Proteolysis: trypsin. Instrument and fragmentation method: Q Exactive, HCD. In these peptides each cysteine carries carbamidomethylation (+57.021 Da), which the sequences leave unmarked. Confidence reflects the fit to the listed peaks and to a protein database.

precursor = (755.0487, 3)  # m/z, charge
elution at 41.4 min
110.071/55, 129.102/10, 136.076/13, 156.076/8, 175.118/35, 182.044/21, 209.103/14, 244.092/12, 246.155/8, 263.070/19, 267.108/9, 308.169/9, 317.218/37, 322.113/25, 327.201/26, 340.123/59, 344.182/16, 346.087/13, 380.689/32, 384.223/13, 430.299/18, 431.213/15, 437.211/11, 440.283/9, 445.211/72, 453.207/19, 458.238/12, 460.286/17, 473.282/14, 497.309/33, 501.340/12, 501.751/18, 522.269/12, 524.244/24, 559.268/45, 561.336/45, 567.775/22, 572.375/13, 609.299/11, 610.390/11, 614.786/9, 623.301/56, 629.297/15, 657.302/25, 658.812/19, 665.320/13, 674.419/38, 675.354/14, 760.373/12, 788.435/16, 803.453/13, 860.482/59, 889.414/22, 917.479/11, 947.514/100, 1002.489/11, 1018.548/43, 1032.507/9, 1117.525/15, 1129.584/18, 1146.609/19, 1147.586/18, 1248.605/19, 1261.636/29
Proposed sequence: SDHIAVHEIDQASGELTTLAR
Estimated probability: 0.99
Mods: none | Backbone bonds with an ion: 16 of 20 | Measured neutral mass: 2262.124 Da | Residues the ladder does not order: S1-H3, V6-H7, T18-L19
Ions assigned: immonium H (110.071) | y1 (175.118) | int(DQ) (244.092) | y2 (246.155) | int(HE) (267.108) | int(AVH) (308.169) | b3-H2O (322.113) | b3 (340.123) | int(ELT) (344.182) | b7 2+ (380.689) | int(DHIA) (437.211) | b8 2+ (445.211) | b4 (453.207) | y4 (460.286) | b9 2+ (501.751) | b5 (524.244) | b10 2+ (559.268) | y5 (561.336) | b11-NH3 2+ (614.786) | b11 2+ (623.301) | b12 2+ (658.812) | y6 (674.419) | b7 (760.373) | y7 (803.453) | y8 (860.482) | b8 (889.414) | y9 (947.514) | b9 (1002.489) | y10 (1018.548) | b10 (1117.525) | y11-NH3 (1129.584) | y11 (1146.609) | y12 (1261.636)